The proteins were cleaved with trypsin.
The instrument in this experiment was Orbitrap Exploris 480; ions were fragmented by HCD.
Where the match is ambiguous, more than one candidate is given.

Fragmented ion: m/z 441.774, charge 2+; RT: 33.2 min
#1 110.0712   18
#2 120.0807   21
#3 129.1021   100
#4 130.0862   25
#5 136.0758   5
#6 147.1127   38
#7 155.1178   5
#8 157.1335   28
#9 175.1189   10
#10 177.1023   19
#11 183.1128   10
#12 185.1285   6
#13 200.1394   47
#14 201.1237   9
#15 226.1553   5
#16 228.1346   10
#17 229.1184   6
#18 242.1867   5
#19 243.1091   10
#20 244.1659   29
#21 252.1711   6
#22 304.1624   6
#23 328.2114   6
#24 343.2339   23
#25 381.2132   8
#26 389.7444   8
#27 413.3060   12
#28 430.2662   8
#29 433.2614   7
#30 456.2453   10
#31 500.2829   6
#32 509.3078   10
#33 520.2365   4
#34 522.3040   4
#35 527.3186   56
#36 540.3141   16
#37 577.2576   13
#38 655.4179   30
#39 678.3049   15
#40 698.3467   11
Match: NLKPSPVK (0.99)
Modifications: none; Molecular formula: C40H71N11O11; Monoisotopic mass: 881.5335 Da; Cleavages seen: 5 of 7; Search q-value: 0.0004; Precursor neutral mass: 881.533 Da
Labelled peaks:
- y1-H2O, 129.1021
- y1-NH3, 130.0862
- y1, 147.1127
- a2, 200.1394
- internal KP, 226.1553
- b2, 228.1346
- internal LK, 242.1867
- y6++, 328.2114
- y3, 343.2339
- internal PSPV, 381.2132
- y4, 430.2662
- precursor-NH3++, 433.2614
- y5-H2O, 509.3078
- b5-H2O, 522.3040
- y5, 527.3186
- b5, 540.3141
- y6, 655.4179